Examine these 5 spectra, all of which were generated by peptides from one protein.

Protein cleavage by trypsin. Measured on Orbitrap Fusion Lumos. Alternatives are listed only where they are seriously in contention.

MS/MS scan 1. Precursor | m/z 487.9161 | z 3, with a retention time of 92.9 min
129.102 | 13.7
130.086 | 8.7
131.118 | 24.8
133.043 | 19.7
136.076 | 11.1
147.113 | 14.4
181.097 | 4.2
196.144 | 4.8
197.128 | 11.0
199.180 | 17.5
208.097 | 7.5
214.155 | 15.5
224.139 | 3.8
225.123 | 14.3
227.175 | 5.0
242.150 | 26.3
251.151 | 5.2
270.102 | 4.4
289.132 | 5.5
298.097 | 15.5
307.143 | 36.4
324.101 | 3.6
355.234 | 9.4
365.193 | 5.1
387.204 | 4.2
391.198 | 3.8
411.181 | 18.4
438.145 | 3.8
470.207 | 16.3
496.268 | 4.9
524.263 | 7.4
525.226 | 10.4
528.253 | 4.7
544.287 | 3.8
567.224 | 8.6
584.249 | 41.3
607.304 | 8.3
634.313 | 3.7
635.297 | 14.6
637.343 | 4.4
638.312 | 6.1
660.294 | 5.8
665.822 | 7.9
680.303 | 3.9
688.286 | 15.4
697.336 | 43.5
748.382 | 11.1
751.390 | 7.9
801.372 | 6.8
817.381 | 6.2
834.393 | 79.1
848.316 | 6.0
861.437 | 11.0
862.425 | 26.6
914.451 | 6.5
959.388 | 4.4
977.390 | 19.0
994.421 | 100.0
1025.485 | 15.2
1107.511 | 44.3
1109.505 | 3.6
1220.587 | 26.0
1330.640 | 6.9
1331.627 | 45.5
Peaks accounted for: 147.11 [y1]; 307.14 [y2]; 470.21 [y3]; 584.25 [y4]; 697.34 [y5]; 834.39 [y6]; 994.42 [y7]; 1107.51 [y8]; 1220.59 [y9]; 242.15 [b2]; 355.23 [b3]; 129.10 [y1-H2O]; 130.09 [y1-NH3]; 289.13 [y2-H2O]; 567.22 [y4-NH3]; 680.30 [y5-NH3]; 977.39 [y7-NH3]; 1331.63 [y10-NH3]; 224.14 [b2-H2O]; 225.12 [b2-NH3]; 748.38 [b6-NH3]; 214.16 [a2]; 199.18 [int LL-CO]; 227.18 [int LL]; 251.15 [int HL]; 270.10 [int C[Carbamidomethyl]H-CO]; 298.10 [int C[Carbamidomethyl]H]; 324.10 [int YC[Carbamidomethyl]]; 365.19 [int HLN]; 387.20 [int LLC[Carbamidomethyl]]; 391.20 [int LNY]; 411.18 [int LC[Carbamidomethyl]H]; 438.15 [int NYC[Carbamidomethyl]]; 524.26 [int LLC[Carbamidomethyl]H]; 525.23 [int C[Carbamidomethyl]HLN]; 528.25 [int HLNY]; 133.04 [immonium C(cam)]; 136.08 [immonium Y]
Peptide call: IQLLC[Carbamidomethyl]HLNYC[Carbamidomethyl]K (99%)

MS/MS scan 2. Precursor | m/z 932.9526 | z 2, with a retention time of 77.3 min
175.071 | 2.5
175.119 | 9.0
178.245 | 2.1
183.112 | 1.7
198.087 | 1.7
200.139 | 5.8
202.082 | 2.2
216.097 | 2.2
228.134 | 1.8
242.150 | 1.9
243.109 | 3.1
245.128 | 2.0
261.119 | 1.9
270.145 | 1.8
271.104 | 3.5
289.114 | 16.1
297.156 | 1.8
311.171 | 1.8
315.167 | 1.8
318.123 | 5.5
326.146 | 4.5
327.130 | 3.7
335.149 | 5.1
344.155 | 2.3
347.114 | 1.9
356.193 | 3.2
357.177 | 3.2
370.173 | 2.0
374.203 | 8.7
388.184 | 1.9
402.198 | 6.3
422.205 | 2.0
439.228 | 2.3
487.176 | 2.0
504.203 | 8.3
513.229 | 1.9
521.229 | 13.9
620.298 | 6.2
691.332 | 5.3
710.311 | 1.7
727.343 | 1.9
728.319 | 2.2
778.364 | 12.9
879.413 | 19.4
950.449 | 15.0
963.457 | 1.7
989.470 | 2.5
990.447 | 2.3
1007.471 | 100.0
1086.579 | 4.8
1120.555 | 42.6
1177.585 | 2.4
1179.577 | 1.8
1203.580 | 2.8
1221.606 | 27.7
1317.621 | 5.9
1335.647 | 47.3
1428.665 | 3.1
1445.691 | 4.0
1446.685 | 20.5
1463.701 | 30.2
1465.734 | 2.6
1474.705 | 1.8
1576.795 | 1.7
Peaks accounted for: 175.12 [y1]; 335.15 [y2]; 521.23 [y3]; 620.30 [y4]; 691.33 [y5]; 778.36 [y6]; 879.41 [y7]; 950.45 [y8]; 1007.47 [y9]; 1120.56 [y10]; 1221.61 [y11]; 1335.65 [y12]; 1463.70 [y13]; 1576.80 [y14]; 175.07 [b2]; 289.11 [b3]; 402.20 [b4]; 318.12 [y2-NH3]; 504.20 [y3-NH3]; 989.47 [y9-H2O]; 990.45 [y9-NH3]; 1445.69 [y13-H2O]; 1446.69 [y13-NH3]; 271.10 [b3-H2O]; 513.23 [b5-NH3]; 727.34 [b7-H2O]; 728.32 [b7-NH3]; 261.12 [a3]; 374.20 [a4]; 198.09 [int NT-H2O]; 200.14 [int NI-CO]; 202.08 [int SN]; 216.10 [int NT]; 228.13 [int NI]; 242.15 [int IQ]; 243.11 [int QN]; 297.16 [int SNI-H2O]; 315.17 [int SNI]; 326.15 [int QNT-H2O]; 344.16 [int QNT]; 347.11 [int WC[Carbamidomethyl]]; 356.19 [int NIQ]
Peptide call: SSNIQNTIGATSAVWC[Carbamidomethyl]R (99%)

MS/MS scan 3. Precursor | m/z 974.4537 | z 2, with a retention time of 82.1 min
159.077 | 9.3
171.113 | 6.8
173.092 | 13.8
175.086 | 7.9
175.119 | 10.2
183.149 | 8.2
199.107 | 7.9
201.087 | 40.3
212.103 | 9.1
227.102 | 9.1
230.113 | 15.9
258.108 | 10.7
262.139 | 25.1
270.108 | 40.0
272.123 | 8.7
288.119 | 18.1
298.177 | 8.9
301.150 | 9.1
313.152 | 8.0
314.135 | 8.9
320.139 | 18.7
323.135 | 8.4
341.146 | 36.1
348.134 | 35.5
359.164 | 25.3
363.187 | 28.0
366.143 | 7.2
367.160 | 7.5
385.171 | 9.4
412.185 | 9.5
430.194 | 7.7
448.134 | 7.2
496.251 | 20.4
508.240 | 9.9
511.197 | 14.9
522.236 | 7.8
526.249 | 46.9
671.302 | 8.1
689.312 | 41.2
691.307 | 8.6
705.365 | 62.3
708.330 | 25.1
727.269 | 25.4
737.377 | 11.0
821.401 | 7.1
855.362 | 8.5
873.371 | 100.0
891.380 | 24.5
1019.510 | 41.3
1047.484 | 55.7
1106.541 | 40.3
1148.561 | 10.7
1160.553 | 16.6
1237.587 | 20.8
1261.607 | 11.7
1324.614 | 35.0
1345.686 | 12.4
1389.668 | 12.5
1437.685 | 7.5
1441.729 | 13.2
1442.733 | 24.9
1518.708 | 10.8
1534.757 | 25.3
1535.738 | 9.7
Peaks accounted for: 262.14 [y2]; 363.19 [y3]; 526.25 [y4]; 689.31 [y5]; 891.38 [y6]; 1047.48 [y8]; 1160.55 [y9]; 1261.61 [y10]; 1389.67 [y12]; 1518.71 [y13]; 201.09 [b2]; 288.12 [b3]; 430.19 [b5]; 508.24 [y4-H2O]; 671.30 [y5-H2O]; 873.37 [y6-H2O]; 270.11 [b3-H2O]; 341.15 [b4-H2O]; 412.19 [b5-H2O]; 173.09 [a2]; 159.08 [int SA]; 171.11 [int LG]; 212.10 [int SAA-H2O]; 230.11 [int SAA]; 258.11 [int AEG]; 272.12 [int AAE]; 366.14 [int W[Oxidation]Y]; 522.24 [int GVW[Oxidation]Y]
Peptide call: AESAAEGATLGVW[Oxidation]YYTDK (90%)

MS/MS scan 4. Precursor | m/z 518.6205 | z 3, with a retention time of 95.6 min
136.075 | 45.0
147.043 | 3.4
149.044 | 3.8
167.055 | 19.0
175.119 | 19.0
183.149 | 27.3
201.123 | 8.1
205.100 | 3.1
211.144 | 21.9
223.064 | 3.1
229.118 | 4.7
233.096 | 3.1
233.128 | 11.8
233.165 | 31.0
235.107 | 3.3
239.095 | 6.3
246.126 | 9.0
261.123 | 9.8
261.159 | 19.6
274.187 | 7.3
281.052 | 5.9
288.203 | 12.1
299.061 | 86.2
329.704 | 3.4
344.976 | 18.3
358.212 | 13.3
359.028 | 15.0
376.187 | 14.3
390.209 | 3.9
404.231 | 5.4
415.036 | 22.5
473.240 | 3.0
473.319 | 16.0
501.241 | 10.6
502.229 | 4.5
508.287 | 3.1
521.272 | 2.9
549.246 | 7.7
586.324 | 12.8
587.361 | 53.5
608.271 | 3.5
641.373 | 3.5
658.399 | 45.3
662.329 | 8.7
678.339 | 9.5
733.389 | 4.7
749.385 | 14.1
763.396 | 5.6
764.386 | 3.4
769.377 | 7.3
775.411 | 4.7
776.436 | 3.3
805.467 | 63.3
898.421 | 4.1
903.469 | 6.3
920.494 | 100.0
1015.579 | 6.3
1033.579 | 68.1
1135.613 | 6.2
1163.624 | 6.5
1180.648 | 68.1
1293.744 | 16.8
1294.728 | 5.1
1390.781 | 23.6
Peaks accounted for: 175.12 [y1]; 288.20 [y2]; 473.32 [y3]; 587.36 [y4]; 658.40 [y5]; 329.70 [y5²⁺]; 805.47 [y6]; 920.49 [y7]; 1033.58 [y8]; 1180.65 [y9]; 1390.78 [y11]; 261.12 [b2]; 521.27 [b4]; 749.39 [b6]; 641.37 [y5-NH3]; 903.47 [y7-NH3]; 508.29 [y8-H2O²⁺]; 1163.62 [y9-NH3]; 233.13 [a2]; 183.15 [int PL-CO]; 201.12 [int LD-CO]; 211.14 [int PL]; 229.12 [int LD]; 233.17 [int LF-CO]; 261.16 [int LF]; 358.21 [int PLF]; 376.19 [int FLD]; 586.32 [int PLFLD]; 733.39 [int PLFLDF]; 136.08 [immonium Y]
Peptide call: YPLFLDFANK[Carbamidomethyl]IR (90%)

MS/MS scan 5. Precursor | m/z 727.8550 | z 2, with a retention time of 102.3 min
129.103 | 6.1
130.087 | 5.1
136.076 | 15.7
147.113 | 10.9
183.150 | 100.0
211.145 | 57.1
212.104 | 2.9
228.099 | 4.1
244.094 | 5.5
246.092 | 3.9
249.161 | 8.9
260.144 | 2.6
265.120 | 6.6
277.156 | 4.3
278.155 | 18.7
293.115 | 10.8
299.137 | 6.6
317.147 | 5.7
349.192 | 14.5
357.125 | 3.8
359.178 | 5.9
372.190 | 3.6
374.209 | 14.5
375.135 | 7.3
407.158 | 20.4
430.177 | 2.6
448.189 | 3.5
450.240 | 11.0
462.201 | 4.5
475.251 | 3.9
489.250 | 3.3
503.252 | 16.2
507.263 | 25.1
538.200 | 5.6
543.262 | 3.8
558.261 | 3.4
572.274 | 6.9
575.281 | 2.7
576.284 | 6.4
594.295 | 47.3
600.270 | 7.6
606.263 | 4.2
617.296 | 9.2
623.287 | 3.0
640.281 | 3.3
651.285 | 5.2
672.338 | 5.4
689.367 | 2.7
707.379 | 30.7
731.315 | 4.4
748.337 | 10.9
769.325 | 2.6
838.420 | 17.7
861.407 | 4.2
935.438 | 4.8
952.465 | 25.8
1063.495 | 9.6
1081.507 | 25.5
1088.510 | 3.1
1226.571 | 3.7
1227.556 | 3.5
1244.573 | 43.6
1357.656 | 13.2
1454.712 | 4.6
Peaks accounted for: 147.11 [y1]; 278.16 [y2]; 349.19 [y3]; 450.24 [y4]; 507.26 [y5]; 594.30 [y6]; 707.38 [y7]; 838.42 [y8]; 952.47 [y9]; 1081.51 [y10]; 1244.57 [y11]; 1357.66 [y12]; 211.15 [b2]; 374.21 [b3]; 503.25 [b4]; 617.30 [b5]; 748.34 [b6]; 129.10 [y1-H2O]; 130.09 [y1-NH3]; 260.14 [y2-H2O]; 489.25 [y5-H2O]; 576.28 [y6-H2O]; 689.37 [y7-H2O]; 935.44 [y9-NH3]; 1063.50 [y10-H2O]; 1226.57 [y11-H2O]; 600.27 [b5-NH3]; 731.32 [b6-NH3]; 1088.51 [b10-H2O]; 183.15 [a2]; 1454.71 [parent]; 244.09 [int EN]; 246.09 [int NM]; 249.16 [int LY-CO]; 265.12 [int YE-CO]; 277.16 [int LY]; 293.12 [int YE]; 317.15 [int SGTA]; 357.13 [int ENM-H2O]; 359.18 [int NML]; 375.14 [int ENM]; 407.16 [int YEN]; 538.20 [int YENM]; 136.08 [immonium Y]
Peptide call: PLYENMLSGTAMK (99%)

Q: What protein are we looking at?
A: Cytosol aminopeptidase (g.23098, A0A1B6G7K8, Cuerna arida).

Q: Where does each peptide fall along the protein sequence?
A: AESAAEGATLGVWYYTDK (143-160), PLYENMLSGTAMK (320-332), SSNIQNTIGATSAVWCR (380-396), YPLFLDFANKIR (418-429), IQLLCHLNYCK (497-507).

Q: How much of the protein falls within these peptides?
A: The peptides cover 71 of the 524 residues, i.e. 14%.